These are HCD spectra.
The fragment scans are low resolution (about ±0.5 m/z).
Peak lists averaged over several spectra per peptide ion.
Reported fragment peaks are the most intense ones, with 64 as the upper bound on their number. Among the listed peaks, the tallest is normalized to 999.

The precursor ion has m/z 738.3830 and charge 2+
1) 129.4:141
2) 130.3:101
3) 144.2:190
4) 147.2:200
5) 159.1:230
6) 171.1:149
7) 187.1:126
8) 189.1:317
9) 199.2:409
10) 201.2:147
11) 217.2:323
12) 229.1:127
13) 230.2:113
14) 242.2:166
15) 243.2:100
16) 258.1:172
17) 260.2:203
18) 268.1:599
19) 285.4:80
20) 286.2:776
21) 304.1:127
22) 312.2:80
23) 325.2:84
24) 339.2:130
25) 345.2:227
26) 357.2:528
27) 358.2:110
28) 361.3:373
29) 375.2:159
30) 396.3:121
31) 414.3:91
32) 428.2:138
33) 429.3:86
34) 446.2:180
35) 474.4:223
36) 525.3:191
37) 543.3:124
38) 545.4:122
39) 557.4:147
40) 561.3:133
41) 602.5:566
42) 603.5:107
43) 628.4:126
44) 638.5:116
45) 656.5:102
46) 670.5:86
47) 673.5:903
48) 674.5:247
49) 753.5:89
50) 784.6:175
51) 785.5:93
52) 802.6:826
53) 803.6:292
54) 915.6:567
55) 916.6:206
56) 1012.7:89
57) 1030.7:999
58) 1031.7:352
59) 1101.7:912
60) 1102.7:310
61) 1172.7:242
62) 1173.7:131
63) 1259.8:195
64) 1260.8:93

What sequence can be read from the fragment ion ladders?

The uncharged mass of the precursor at m/z 738.3830 (2+) is 1474.751 Da.

y series, reading in from the C-terminus, initial value water plus a proton (19.018):
y1 147.2: +128.2 = K/Q
y2 260.2: +113.0 = L/I
y3 361.3: +101.1 = T
y4 474.4: +113.1 = L/I
y5 545.4: +71.0 = A
y6 602.5: +57.1 = G
y7 673.5: +71.0 = A
y8 802.6: +129.1 = E
y9 915.6: +113.0 = L/I
y10 1030.7: +115.1 = D
y11 1101.7: +71.0 = A
y12 1172.7: +71.0 = A
y13 1259.8: +87.1 = S
End of the y ladder to MH+: 216.0 = a gap consistent with C + L/I, or D + T, or E + S

b ions, from the N-terminus, starting at a proton (1.007):
b2 217.2: +216.2 = a gap consistent with C + L/I, or D + T, or E + S
b3 304.1: +86.9 = S
b4 375.2: +71.1 = A
b5 446.2: +71.0 = A
b6 561.3: +115.1 = D

Combined: [216.2 Da]SAADLEAGALTL(K/Q). These steps give only the mass of each gap. Each L may be isoleucine.

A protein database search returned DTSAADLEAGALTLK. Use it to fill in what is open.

DT weighs 216.075, for the gap of 216.2.
Whole peptide: calculated 1474.752 Da, measured 1474.751.

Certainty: secure
Fragment matches: 147.2: y(1), 189.1: a(2), 199.2: b(2)-H2O, 217.2: b(2), 260.2: y(2), 286.2: b(3)-H2O, 304.1: b(3), 357.2: b(4)-H2O, 358.2: b(4)-H2O iso1, 361.3: y(3), 375.2: b(4), 428.2: b(5)-H2O, 446.2: b(5), 474.4: y(4), 543.3: b(6)-H2O, 545.4: y(5), 561.3: b(6), 602.5: y(6), 603.5: y(6) iso1, 656.5: y(7)-NH3 or b(7)-H2O, 673.5: y(7), 784.6: y(8)-H2O, 785.5: y(8)-H2O iso1, 802.6: y(8), 803.6: y(8) iso1, 915.6: y(9), 916.6: y(9) iso1, 1030.7: y(10), 1031.7: y(10) iso1, 1101.7: y(11), 1102.7: y(11) iso1, 1172.7: y(12), 1173.7: y(12) iso1, 1259.8: y(13), 1260.8: y(13) iso1